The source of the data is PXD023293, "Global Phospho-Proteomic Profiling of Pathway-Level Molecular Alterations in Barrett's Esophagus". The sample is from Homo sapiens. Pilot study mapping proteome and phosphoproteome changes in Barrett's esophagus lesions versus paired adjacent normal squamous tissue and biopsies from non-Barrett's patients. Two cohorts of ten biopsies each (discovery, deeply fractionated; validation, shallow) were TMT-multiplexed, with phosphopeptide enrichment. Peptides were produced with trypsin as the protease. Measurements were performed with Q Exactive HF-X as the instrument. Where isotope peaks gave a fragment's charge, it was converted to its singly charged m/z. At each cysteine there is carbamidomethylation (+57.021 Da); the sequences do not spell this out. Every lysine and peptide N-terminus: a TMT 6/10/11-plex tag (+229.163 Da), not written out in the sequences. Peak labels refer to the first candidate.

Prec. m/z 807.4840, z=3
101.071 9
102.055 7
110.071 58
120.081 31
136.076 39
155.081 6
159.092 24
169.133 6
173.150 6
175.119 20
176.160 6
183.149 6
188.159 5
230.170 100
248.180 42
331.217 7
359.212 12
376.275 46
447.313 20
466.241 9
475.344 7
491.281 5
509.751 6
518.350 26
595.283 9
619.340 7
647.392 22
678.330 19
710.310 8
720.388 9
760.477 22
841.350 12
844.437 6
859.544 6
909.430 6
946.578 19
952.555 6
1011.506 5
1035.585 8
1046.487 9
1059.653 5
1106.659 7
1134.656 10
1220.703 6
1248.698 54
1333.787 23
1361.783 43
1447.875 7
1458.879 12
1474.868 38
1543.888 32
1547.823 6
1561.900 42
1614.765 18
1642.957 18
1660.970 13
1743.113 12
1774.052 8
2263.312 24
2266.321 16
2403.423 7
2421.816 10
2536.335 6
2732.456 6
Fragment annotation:
mz,ion
376.28,y1 +K
447.31,y2 +A
518.35,y3 +A
647.39,y4 +E
760.48,y5 +L
859.54,y6 +V
946.58,y7 +S
1059.65,y8 +L
1743.11,y12
359.21,b1 +E
678.33,b4 +FGD
1035.59,b5 +K
1134.66,b6 +V
1248.70,b7 +N
1361.78,b8 +L
1474.87,b9 +L
1561.90,b10 +S
1660.97,b11 +V
1774.05,b12 +L
1543.89,b10-H2O
1642.96,b11-H2O
331.22,a1
1106.66,a6
1220.70,a7
1333.79,a8
102.06,imm(E)
120.08,imm(F)
230.17,cleaved tag
Likeliest peptide: EFGDKVNLLSVLEAAK [0.99]
Modified residues: only the fixed ones; Error: +0.3 ppm; Intensity explained: 60%; Bond coverage: 13 of 15; Source protein: Peroxiredoxin-like 2A (PRXL2A, Q9BRX8); Residues the ladder does not order: F2-D4